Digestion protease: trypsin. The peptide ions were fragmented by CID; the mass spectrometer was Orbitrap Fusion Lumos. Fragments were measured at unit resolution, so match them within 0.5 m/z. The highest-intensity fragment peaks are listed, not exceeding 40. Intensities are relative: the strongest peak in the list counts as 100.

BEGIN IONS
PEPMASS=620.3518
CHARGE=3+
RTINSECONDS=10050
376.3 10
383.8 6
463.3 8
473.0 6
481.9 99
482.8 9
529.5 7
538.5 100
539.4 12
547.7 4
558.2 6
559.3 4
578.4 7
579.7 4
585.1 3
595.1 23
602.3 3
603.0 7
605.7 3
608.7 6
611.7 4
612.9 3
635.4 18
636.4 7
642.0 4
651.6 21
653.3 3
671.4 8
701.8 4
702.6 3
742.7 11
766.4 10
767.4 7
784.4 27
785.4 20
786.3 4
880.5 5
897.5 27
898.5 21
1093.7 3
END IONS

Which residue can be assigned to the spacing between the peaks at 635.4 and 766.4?
Subtraction gives 131.0, which matches the residue mass of methionine (M) (131.0).

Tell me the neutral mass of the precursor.
Evaluating 3 × (m/z − 1.00728) gives 1858.034 Da.

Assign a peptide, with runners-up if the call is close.
EDVLTLLLPVMGDSK[+229.1629] [0.99]

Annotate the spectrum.
376.3: y1; 463.3: y2; 578.4: y3; 635.4: y4; 766.4: y5; 481.9: y7 2+; 538.5: y8 2+; 595.1: y9 2+; 651.6: y10 2+; 558.2: b5; 671.4: b6; 784.4: b7; 897.5: b8; 1093.7: b10; 742.7: b14 2+; 653.3: b6-H2O; 636.4: y4 M+1

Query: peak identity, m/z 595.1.
m/z 595.1 = y9 2+; the last 9 residues (LLPVMGDSK), charge 2+.

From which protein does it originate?
26S proteasome non-ATPase regulatory subunit 2 (PSMD2, Q13200), residues 495 to 509.

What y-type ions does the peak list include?
y1, y2, y3, y4, y5, y7, y8, y9 and y10.

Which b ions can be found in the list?
b5, b6, b7, b8, b10 and b14.